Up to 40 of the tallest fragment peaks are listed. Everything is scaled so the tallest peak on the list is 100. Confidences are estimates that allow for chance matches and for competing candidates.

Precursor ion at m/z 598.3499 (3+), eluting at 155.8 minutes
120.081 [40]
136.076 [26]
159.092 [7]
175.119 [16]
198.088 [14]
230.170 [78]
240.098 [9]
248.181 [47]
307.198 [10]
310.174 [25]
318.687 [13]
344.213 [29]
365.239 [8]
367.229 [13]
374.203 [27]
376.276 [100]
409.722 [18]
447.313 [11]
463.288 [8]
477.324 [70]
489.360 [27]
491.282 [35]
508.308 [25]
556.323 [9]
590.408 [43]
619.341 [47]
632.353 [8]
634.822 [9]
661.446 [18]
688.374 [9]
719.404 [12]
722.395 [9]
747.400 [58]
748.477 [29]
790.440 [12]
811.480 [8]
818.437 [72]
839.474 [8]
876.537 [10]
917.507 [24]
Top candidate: [+229.1629]-NFQQAVQSALTK[+229.1629]
Confidence: 0.99
Other contenders: none in contention
Mods: a TMT 6/10/11-plex tag on the N-terminus and a TMT 6/10/11-plex tag on K12
Monoisotopic mass: 1792.0249 Da
Precursor error: +1.7 ppm
Cleavages seen: 11 of 11
Protein's organism: Homo sapiens
Neutral mass: 1792.028 Da
Order taken from the database: none
Ions assigned:
| m/z | ion |
|---|---|
| 376.276 | y1 |
| 230.170 | cleaved tag |
| 818.437 | b5 |
| 477.324 | y2 |
| 747.400 | b4 |
| 619.341 | b3 |
| 590.408 | y3 |
| 120.081 | F immonium |
| 491.282 | b2 |
| 748.477 | y5 |
| 344.213 | b1 |
| 917.507 | b6 |
| 661.446 | y4 |
| 719.404 | a4 |
| 790.440 | a5 |
| 876.537 | y6 |
| 463.288 | a2 |

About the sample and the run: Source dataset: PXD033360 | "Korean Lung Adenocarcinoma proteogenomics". Species of origin: Homo sapiens. The sample: material: lung tissue; clinical group: never-smoker lung adenocarcinoma without EGFR or ALK alteration; extract: tryptic peptides, high-pH reversed-phase fraction, global proteome; fraction: 21. Enzymatic digestion was performed using trypsin. Instrument: Q Exactive (fragmentation by HCD).